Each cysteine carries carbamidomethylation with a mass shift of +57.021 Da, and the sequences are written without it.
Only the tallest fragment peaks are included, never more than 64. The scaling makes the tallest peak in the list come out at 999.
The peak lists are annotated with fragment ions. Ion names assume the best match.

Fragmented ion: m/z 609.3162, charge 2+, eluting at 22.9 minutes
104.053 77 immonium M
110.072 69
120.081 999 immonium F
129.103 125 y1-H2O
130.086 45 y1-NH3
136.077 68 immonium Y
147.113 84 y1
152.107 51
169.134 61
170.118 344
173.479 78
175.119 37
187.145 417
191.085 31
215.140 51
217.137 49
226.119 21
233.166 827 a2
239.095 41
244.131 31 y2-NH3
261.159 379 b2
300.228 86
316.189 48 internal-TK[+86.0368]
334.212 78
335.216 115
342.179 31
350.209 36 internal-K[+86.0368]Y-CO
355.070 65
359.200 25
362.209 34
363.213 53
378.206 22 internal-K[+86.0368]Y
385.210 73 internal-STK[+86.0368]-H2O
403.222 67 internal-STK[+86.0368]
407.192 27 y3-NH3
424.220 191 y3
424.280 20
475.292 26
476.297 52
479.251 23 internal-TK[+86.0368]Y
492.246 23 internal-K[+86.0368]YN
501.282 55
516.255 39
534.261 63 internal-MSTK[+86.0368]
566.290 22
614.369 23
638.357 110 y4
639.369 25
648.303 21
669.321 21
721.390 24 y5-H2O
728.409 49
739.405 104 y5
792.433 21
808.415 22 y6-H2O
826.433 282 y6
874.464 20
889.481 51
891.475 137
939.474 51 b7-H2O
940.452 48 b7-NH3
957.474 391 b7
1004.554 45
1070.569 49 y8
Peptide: FLMSTK[+86.0368]YNK (0.90)
PTMs: hydroxyisobutyrylation on K6 | Elemental formula: C56H88N12O16S | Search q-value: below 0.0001 | From protein: Cholesterol 24-hydroxylase (Cyp46a1, Q9WVK8) | Measured neutral mass: 1216.618 Da

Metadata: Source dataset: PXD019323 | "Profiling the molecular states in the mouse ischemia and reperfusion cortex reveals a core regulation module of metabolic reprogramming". Sample: Mus musculus. Digestion: trypsin. Setup: Q Exactive Plus, HCD.